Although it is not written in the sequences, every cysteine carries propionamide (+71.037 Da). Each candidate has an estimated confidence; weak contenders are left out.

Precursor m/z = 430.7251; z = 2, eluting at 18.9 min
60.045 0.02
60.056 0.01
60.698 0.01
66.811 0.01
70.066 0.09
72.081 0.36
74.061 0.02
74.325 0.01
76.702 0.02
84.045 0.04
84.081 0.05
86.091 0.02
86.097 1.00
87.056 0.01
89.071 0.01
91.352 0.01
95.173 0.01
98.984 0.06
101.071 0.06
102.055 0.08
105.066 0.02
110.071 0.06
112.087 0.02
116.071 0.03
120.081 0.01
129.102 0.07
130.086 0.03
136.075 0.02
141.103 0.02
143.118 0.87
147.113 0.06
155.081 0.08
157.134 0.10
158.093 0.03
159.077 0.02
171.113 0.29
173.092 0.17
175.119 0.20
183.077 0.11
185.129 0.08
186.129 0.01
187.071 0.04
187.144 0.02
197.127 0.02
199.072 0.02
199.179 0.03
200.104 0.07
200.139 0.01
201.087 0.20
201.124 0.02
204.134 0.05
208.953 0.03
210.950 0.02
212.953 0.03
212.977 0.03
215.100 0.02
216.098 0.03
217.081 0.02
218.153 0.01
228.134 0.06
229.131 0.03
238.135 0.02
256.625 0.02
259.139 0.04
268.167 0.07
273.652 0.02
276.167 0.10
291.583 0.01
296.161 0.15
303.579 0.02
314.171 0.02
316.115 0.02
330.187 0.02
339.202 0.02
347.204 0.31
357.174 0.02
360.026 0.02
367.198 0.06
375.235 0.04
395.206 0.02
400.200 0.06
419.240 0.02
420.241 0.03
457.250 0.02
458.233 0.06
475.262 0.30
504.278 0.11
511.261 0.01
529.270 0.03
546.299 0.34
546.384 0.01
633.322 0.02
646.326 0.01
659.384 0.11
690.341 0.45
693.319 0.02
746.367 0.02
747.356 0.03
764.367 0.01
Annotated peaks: 175.119 = y1 | 276.167 = y2 | 375.235 = y3 | 504.278 = y4 | 633.322 = y5 | 690.341 = y6 | 395.206 = y7(2+) | 171.113 = b2 | 228.134 = b3 | 357.174 = b4 | 158.093 = y1-NH3 | 259.139 = y2-NH3 | 143.118 = a2 | 200.139 = a3 | 316.115 = GEE internal | 72.081 = Imm-V | 74.061 = Imm-T | 84.045 = Imm-E-H2O | 102.055 = Imm-E | 112.087 = Imm-R-NH3
Best candidate: AVGEEVTR
Chance of being right: 0.99
Elemental formula: C35H61N11O14; Monoisotopic mass: 859.4399 Da; Error: -5.0 ppm; Intensity explained: 37%; Cleavages seen: 7 of 7; Observed mass: 859.436 Da; Order not shown by the fragments: none
Likely also present: EALAQATR (2+, m/z 430.24): 201.087 = b2 | 314.171 = b3 | 347.204 = y3 | 475.262 = y4 | 546.299 = y5 | 659.384 = y6

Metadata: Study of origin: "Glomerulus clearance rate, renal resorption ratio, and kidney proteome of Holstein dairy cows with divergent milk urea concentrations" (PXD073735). The sample under study is from Bos taurus. Sample conditions: strain: German Holstein; material: kidney cortex and medulla; medium: total mixed ration, 15% crude protein. The enzyme used for digestion was trypsin. Mass spectrometer: Q Exactive HF.